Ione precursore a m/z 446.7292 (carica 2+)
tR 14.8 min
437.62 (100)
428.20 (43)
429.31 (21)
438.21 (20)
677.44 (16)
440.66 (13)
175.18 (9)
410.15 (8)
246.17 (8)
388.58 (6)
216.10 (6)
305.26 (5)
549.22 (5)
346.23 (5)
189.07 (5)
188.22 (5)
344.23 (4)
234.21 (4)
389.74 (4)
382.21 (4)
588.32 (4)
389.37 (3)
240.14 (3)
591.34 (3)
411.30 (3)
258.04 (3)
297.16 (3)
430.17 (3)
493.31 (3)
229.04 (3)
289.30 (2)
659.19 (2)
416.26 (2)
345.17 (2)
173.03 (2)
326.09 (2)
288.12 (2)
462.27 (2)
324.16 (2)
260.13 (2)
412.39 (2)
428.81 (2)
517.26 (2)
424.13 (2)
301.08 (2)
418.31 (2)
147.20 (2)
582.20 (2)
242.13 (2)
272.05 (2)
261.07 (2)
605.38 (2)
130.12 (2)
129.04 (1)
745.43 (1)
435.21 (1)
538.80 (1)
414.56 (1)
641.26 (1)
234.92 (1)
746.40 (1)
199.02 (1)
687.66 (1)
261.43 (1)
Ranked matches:
1. NTQMIASK | 99%
Mods: none | Elemental formula: C36H65N11O13S | Explained intensity: 37% | Cleavages seen: 4 of 7 | Protein: Thioredoxin domain-containing protein (AB1Y20_015112, A0AB34JXH3) | Location: 138-145 | Organism: Prymnesium parvum | Measured neutral mass: 891.444 Da | Stretches of unproven order: N1-T2, M4-I5, S7-K8
Identified fragments:
437.62: precursor-H2O^2
677.44: y6
305.26: y3
188.22: a2
344.23: b3
234.21: y2
588.32: b5
288.12: y3-NH3

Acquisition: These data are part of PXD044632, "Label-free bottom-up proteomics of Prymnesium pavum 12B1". Sample species: Prymnesium parvum. Sample conditions: strain: 12B1; material: lyophilized cell pellet; extract: tryptic peptides (urea/SDS lysate). The proteins had been digested by trypsin. The spectra come from Orbitrap Fusion, and fragmentation was by CID. Fragment tolerance: 0.5 m/z.